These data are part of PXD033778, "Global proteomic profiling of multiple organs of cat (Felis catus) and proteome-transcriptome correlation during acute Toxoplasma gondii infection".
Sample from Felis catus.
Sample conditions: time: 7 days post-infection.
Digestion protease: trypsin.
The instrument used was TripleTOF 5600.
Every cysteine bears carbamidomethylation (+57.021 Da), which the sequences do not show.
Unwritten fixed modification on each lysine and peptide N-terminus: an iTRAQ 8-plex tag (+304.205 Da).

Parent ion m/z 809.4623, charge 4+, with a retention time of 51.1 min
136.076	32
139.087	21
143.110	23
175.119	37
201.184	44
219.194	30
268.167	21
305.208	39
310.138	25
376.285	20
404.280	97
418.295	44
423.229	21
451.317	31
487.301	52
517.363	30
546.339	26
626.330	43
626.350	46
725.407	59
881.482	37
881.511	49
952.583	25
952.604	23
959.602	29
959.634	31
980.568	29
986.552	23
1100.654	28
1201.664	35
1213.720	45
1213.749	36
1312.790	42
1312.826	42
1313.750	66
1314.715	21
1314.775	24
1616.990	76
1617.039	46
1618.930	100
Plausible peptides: {"SYAVVGVPPDIMGIGPAYAIPVALQK": 0.60}
Observed mass: 3233.820 Da
Interpreted peaks: b4 725.407 | b6 881.511 | b3 626.350 | imm. Y 136.076 | y1 451.317 | y6 959.634 | b7 980.568 | a7 952.583